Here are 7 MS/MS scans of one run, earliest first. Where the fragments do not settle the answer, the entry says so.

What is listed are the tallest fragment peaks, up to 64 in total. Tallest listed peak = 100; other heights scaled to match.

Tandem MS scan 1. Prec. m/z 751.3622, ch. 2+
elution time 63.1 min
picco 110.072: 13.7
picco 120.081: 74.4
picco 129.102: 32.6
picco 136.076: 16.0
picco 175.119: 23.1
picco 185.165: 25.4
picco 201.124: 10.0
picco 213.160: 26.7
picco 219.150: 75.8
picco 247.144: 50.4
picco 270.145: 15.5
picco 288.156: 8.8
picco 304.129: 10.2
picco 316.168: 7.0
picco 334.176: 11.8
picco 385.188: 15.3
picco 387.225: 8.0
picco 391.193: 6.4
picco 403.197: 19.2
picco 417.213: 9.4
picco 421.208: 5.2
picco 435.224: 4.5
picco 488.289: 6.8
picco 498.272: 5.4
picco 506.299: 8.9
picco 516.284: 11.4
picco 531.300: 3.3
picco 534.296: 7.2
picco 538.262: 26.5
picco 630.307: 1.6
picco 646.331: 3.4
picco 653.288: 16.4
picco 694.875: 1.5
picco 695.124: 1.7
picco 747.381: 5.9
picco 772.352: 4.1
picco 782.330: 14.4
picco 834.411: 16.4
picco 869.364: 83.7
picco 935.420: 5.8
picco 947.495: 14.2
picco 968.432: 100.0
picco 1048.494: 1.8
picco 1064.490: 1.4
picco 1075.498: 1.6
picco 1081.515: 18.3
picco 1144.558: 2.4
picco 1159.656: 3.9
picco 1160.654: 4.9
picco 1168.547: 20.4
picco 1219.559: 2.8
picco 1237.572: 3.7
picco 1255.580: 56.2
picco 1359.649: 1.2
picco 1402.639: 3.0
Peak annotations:
ion	m/z
y1 +R	175.119
y3 +SE	391.193
y4 +F	538.262
y5 +D	653.288
y6 +E	782.330
y7 +S	869.364
y8 +V	968.432
y9 +I	1081.515
y10 +S	1168.547
y11 +S	1255.580
y12 +F	1402.639
b2 +VF	247.144
b3 +S	334.176
b4 +S	421.208
b5 +I	534.296
y9-NH3	1064.490
y11-H2O	1237.572
b3-H2O	316.168
b4-H2O	403.197
b5-H2O	516.284
a2	219.150
a5	506.299
internal IV-CO	185.165
internal SI	201.124
internal IV	213.160
internal SSI-H2O	270.145
internal SSI	288.156
internal SSIV	387.225
internal FSSI	435.224
Imm-F	120.081
First choice: VFSSIVSEDFSER 0.75

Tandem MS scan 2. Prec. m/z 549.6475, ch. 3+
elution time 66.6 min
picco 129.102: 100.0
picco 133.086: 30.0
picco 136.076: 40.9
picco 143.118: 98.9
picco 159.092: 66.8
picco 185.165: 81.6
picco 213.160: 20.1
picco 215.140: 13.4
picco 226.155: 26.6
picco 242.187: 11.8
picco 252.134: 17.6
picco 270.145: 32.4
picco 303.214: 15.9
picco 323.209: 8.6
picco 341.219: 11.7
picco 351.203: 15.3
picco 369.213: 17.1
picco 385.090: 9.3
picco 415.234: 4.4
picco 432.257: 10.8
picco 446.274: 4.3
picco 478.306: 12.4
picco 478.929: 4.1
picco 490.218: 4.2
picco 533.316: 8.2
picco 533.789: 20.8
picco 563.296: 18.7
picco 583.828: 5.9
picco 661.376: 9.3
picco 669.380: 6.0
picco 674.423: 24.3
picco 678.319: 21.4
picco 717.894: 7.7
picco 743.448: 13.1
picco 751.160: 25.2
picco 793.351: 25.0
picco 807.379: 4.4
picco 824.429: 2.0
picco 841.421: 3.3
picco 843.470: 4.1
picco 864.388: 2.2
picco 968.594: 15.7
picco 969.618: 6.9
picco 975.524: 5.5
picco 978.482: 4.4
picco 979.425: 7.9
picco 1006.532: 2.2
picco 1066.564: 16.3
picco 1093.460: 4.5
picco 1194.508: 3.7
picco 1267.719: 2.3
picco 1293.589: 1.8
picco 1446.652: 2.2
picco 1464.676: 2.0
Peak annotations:
ion	m/z
y4	478.306
y6 +PV	674.423
y7 +S(ph)	841.421
y9 +PK	1066.564
y9²⁺	533.789
y13²⁺	717.894
y13³⁺	478.929
b2 +VI	213.160
y1-H2O	129.102
y2-H2O	242.187
y7-H3PO4	743.448
y9-H3PO4	968.594
a2	185.165
internal PAT-H2O	252.134
internal PAT	270.145
internal PATV	369.213
internal PVFA	415.234
First choice: VIPATVPKS(ph)PVFALK 0.90
Modifications: phosphorylation on S9
Mass error: -0.1 ppm
Cleavages seen: 5 of 14
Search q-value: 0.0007
Species: Mus musculus

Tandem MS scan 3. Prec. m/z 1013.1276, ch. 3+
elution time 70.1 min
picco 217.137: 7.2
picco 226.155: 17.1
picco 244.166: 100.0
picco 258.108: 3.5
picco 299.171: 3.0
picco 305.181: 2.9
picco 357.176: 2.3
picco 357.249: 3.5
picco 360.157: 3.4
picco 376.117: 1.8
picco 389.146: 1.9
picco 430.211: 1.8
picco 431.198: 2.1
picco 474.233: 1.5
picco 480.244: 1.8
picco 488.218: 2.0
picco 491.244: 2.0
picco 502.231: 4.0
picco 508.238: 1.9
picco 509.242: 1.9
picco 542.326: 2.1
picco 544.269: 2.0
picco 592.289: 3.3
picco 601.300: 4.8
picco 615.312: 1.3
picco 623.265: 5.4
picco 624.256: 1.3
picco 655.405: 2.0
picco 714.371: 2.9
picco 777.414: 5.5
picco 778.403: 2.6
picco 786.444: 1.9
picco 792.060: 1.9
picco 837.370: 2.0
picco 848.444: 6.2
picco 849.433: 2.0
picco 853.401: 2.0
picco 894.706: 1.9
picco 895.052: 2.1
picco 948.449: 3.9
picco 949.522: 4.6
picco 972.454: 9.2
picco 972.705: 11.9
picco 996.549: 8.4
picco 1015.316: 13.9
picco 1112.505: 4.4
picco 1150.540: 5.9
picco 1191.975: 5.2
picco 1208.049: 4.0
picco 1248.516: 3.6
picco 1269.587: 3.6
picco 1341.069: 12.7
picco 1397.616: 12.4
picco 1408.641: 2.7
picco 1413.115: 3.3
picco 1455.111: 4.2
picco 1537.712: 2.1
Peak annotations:
ion	m/z
y2 +PK	244.166
y3 +I	357.249
y5 +NA	542.326
y6 +L	655.405
y7 +M	786.444
y8 +Y	949.522
y22²⁺	1208.049
y26²⁺	1455.111
b4	508.238
b5 +D	623.265
b21²⁺	1191.975
b22²⁺ +L	1248.516
b24²⁺ +NA	1341.069
b25²⁺ +I	1397.616
y2-H2O	226.155
a4	480.244
internal LNA	299.171
internal MLNA	430.211
internal IKCE	474.233
First choice: KSYEDCTSGIM(ox)ED(-h2o)SAIKCEYMLNAIPK 0.05 or KSYEDCTSGIM(ox)E(-h2o)DSAIKCEYMLNAIPK 0.05 or KSYEDCTSGIM(ox)EDSAIKCE(-h2o)YMLNAIPK 0.05 or KSYEDCTSGIM(ox)EDS(-h2o)AIKCEYMLNAIPK 0.05

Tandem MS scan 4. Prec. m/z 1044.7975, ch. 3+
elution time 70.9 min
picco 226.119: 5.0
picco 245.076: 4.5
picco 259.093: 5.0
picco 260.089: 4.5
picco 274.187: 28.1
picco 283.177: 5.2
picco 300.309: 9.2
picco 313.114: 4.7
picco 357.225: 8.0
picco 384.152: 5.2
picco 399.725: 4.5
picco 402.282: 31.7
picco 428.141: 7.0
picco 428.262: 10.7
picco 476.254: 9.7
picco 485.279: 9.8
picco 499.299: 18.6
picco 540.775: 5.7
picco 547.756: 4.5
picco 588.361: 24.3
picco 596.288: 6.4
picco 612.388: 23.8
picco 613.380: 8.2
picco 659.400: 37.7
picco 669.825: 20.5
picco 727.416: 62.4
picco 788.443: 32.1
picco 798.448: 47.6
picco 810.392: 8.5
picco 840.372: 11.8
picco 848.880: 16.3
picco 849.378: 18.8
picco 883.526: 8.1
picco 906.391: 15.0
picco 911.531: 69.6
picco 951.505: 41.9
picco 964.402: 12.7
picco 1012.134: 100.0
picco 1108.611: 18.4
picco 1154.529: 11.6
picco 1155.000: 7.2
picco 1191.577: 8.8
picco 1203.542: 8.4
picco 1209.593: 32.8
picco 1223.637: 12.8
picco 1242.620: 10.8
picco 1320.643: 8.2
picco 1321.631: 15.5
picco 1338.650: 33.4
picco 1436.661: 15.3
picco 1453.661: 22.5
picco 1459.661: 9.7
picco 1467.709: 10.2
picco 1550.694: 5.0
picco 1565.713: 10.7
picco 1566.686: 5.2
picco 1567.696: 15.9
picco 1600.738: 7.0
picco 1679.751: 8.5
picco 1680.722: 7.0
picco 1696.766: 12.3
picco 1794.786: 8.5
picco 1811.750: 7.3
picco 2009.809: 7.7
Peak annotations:
ion	m/z
y2 +VR	274.187
y3 +K	402.282
y4 +W	588.361
y5 +A	659.400
y6 +E	788.443
y7 +Y	951.505
y7²⁺	476.254
y8²⁺ +E	540.775
y9 +E	1209.593
y10 +E	1338.650
y10²⁺	669.825
y11 +D	1453.661
y12 +N	1567.696
y13 +E	1696.766
y13²⁺	848.880
y14 +D	1811.750
y14²⁺	906.391
b3 +RSL	357.225
b4 +A	428.262
b5 +A	499.299
b6 +L	612.388
b7 +D	727.416
b8 +A	798.448
b8²⁺	399.725
b9 +L	911.531
b12 +NT(ph)D	1321.631
b13 +D	1436.661
b14 +E	1565.713
b15 +N	1679.751
b15²⁺	840.372
b16 +D	1794.786
y9-H2O	1191.577
y9-H2O²⁺	596.288
y10-H2O	1320.643
y12-NH3	1550.694
y16-H3PO4	2009.809
b11-H3PO4	1108.611
b12-H3PO4	1223.637
b14-H3PO4	1467.709
parent-H3PO4³⁺	1012.134
parent²⁺	1566.686
internal DE	245.076
internal EE	259.093
y13²⁺ 13C	849.378
First choice: RSLAALDALNT(ph)DDENDEEEYEAWKVR 0.95
Modifications: phosphorylation on T11
Mass error: -0.5 ppm
Cleavages seen: 20 of 25
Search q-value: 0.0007
Species: Mus musculus

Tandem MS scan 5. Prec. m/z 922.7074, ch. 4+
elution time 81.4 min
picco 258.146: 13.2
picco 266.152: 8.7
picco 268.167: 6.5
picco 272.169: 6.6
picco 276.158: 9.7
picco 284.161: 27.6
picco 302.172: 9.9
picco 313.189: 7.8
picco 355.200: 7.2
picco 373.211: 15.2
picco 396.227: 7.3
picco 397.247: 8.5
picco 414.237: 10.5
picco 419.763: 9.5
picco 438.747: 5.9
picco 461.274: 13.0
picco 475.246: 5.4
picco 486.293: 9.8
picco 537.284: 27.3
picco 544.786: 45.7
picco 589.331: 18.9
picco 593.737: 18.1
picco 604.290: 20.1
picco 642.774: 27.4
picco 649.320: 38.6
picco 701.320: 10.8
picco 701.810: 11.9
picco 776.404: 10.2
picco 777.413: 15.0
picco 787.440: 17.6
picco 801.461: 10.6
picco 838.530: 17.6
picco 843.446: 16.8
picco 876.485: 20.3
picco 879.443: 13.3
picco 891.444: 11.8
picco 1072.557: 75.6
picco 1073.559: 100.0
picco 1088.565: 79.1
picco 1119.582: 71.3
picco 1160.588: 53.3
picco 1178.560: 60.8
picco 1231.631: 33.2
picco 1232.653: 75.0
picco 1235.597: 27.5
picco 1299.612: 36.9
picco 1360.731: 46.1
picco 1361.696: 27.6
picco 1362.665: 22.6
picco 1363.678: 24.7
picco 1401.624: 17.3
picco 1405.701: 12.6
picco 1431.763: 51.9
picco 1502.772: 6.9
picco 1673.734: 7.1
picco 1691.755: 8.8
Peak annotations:
ion	m/z
y2 +EK	276.158
y5 +PFE	649.320
y6 +K	777.413
y7 +V	876.485
y7²⁺	438.747
y9 +PD	1088.565
y9²⁺	544.786
b21²⁺	1178.560
b23²⁺ +IE	1299.612
y2-H2O	258.146
First choice: GDGRQNLFSFDSEVQRLDFSGIEPDVKPFEEK isolated at M+2 0.60

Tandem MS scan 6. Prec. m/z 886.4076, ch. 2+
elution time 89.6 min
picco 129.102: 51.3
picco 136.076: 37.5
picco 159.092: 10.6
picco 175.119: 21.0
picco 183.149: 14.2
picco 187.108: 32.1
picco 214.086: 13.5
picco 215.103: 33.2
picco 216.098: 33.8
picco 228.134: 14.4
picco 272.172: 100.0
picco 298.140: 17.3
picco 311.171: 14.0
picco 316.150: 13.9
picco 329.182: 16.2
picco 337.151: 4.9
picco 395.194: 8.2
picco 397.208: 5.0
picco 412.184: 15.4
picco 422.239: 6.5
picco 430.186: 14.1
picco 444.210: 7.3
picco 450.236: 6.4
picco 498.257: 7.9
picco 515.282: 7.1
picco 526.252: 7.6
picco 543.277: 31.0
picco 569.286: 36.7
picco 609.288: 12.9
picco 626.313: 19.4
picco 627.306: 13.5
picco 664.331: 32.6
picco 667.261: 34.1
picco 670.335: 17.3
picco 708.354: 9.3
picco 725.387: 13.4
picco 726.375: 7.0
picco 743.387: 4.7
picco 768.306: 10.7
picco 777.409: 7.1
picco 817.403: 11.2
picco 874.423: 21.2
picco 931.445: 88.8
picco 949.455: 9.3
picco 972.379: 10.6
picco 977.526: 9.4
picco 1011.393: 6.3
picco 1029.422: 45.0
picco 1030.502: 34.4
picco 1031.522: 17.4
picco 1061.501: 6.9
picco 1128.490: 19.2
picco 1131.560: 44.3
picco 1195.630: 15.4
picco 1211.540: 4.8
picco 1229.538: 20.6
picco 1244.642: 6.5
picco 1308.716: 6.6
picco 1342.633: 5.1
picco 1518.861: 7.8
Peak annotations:
ion	m/z
y1 +R	175.119
y2 +P	272.172
y5 +PMS(ph)	667.261
y6 +T	768.306
y9 +GGF	1029.422
y10 +V	1128.490
y11 +T	1229.538
y12 +L	1342.633
b2 +DV	215.103
b3 +T	316.150
b5 +NL	543.277
b7 +TV	743.387
y5-H3PO4	569.286
y6-H3PO4	670.335
y7-H3PO4	817.403
y8-H3PO4	874.423
y9-H3PO4	931.445
y10-H3PO4	1030.502
y11-H3PO4	1131.560
y11-H2O	1211.540
y12-H3PO4	1244.642
b3-H2O	298.140
b4-H2O	412.184
b5-NH3	526.252
b6-H2O	626.313
b6-NH3	627.306
b7-H2O	725.387
b7-NH3	726.375
a2	187.108
a5	515.282
internal TN	216.098
internal NL	228.134
internal TNL-H2O	311.171
internal TNL	329.182
First choice: DVTNLTVGGFTPMS(ph)PR 0.98
Modifications: phosphorylation on S14
Mass error: -0.3 ppm
Cleavages seen: 10 of 15
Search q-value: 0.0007
Species: Mus musculus

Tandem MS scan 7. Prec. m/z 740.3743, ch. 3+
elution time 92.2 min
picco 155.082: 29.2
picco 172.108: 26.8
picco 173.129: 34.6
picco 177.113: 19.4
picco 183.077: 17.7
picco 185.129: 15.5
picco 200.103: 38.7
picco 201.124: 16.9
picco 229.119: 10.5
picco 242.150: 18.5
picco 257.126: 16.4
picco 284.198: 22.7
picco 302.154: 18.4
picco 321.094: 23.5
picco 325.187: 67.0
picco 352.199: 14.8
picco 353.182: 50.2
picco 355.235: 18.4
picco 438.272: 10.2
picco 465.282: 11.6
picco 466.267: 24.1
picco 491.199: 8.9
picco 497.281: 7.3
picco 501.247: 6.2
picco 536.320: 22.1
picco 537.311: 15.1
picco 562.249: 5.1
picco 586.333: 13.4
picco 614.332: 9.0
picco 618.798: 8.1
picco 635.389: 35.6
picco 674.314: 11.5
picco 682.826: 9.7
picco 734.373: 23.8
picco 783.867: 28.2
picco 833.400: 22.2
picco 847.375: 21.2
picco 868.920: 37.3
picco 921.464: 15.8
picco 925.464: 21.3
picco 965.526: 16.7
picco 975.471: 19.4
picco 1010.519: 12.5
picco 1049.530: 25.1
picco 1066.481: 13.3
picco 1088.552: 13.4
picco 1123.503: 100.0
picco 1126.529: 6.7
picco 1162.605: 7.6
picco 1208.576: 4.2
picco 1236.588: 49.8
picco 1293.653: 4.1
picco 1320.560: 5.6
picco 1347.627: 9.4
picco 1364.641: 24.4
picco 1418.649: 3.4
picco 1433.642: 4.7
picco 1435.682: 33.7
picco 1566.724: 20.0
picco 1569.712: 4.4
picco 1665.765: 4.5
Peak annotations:
ion	m/z
y9	1066.481
y10 +G	1123.503
y11 +L	1236.588
y11²⁺	618.798
y12 +Q	1364.641
y12²⁺	682.826
y13 +A	1435.682
y14 +M	1566.724
y14²⁺	783.867
y15²⁺ +V	833.400
y16²⁺ +A	868.920
y17²⁺ +L	925.464
y19²⁺ +GL	1010.519
b2 +QA	200.103
b3 +G	257.126
y12-NH3	1347.627
y12-NH3²⁺	674.314
y13-NH3	1418.649
b2-NH3	183.077
b4-H2O	352.199
b4-NH3	353.182
b5-H2O	465.282
b5-NH3	466.267
b6-H2O	536.320
b7-H2O	635.389
b10-H2O	965.526
a2	172.108
parent-H2O³⁺	734.373
internal LA	185.129
internal QL	242.150
internal GLL	284.198
internal AVM	302.154
internal AGLL	355.235
First choice: QAGLLAVMAQLGCYVP(ox)AE(-h2o)KCR 0.40

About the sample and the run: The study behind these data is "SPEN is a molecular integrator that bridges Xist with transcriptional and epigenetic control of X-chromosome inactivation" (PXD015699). Sample species: Mus musculus. The peptides result from digestion with trypsin. The fragmentation method was HCD, and the measurements were made on Q Exactive HF-X.